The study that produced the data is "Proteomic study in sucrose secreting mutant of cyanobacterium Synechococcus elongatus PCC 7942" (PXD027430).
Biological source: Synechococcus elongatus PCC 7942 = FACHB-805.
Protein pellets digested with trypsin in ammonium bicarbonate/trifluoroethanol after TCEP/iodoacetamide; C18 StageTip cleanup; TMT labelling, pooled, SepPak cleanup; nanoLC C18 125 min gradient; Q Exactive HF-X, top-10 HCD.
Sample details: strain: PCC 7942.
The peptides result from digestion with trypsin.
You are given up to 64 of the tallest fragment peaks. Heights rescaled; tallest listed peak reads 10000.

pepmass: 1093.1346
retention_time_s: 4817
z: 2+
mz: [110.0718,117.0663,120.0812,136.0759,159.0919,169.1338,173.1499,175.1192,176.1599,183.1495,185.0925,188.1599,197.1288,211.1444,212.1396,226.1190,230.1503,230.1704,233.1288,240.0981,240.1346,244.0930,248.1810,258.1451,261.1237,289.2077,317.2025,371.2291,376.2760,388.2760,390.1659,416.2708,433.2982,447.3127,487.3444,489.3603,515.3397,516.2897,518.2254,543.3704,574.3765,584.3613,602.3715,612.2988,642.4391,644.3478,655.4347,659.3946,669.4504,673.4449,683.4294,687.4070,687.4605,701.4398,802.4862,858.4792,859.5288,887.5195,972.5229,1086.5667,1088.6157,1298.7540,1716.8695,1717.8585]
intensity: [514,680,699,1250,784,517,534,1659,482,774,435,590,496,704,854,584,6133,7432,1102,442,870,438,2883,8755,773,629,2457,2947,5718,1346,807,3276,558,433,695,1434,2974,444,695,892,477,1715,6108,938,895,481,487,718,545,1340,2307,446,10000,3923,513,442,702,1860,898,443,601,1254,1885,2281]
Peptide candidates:
1) (tmt)-SVVSVWPLGTQDPTIK(tmt) (99%)
Molecular formula: C95[13C]8H167N21[15N]2O28 | Theoretical neutral mass: 2184.2560 Da | Mass error: -0.6 ppm | Intensity explained: 57% | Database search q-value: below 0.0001 | Taxon: Synechococcus sp. | Stretches of unproven order: P7-L8, G9-Q11, P13-T14
What each peak is: 376.2760 is y1; 489.3603 is y2; 687.4605 is y4; 802.4862 is y5; 1088.6157 is y8; 1298.7540 is y10; 317.2025 is b1; 416.2708 is b2; 515.3397 is b3; 602.3715 is b4; 701.4398 is b5; 887.5195 is b6; 669.4504 is y4-18; 584.3613 is b4-18; 683.4294 is b5-18; 289.2077 is a1; 388.2760 is a2; 487.3444 is a3; 574.3765 is a4; 673.4449 is a5; 859.5288 is a6; 183.1495 is PL-28 internal; 211.1444 is PL internal; 244.0930 is QD internal; 612.2988 is PLGTQD internal; 159.0919 is immonium W; 230.1704 is tag ion